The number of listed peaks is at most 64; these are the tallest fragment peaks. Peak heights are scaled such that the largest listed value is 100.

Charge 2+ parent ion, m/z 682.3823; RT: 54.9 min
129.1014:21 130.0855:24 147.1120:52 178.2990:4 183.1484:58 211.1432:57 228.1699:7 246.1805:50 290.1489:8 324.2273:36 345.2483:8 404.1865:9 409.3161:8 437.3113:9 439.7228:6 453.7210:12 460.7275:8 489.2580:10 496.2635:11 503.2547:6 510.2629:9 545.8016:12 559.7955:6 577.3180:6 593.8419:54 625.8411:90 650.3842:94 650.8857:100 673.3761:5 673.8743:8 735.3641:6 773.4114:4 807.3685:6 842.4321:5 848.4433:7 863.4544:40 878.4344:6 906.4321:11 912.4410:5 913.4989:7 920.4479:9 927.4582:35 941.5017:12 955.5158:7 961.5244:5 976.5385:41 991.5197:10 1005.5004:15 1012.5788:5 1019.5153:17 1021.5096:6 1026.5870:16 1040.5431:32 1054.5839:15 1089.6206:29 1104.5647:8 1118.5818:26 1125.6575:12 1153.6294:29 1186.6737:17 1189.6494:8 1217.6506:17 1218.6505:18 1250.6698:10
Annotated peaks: y1-H2O 129.1014, y1-NH3 130.0855, y1 147.1120, a2 183.1484, b2 211.1432, y2-H2O 228.1699, y2 246.1805, b3 324.2273, y3 345.2483, a4 409.3161, b4 437.3113, y10++ 577.3180, y11-CH4SO++ 593.8419, y11++ 625.8411, p-CH4SO++ 650.3842, p-CH4SO++ isotope 650.8857, p-H2O++ 673.3761, p-NH3++ 673.8743, b7 773.4114, y8-CH4SO 863.4544, b8 920.4479, y8 927.4582, b9-CH4SO 955.5158, y9-CH4SO 976.5385, a9 991.5197, b9 1019.5153, y9 1040.5431, b10-CH4SO 1054.5839, y10-CH4SO 1089.6206, b10 1118.5818, y10 1153.6294, y11-CH4SO 1186.6737, b11 1217.6506, b11 isotope 1218.6505, y11 1250.6698
Shortlist:
#1 IPLLGQEM[Oxidation]VVVK and a sodium ion in place of a proton (+21.982 Da), position not fixed by the fragments	probable, 90%
Protein match: S-layer protein (slp, Q6M088) | Position in protein: 251-262 | Organism: Methanococcus maripaludis

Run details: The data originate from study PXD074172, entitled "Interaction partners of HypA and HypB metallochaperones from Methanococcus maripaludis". Sample from Methanococcus maripaludis. Sample conditions: material: Strep-Tactin affinity-purified protein complexes. Digestion protease: trypsin. Measurements were performed with Orbitrap Fusion Lumos as the instrument.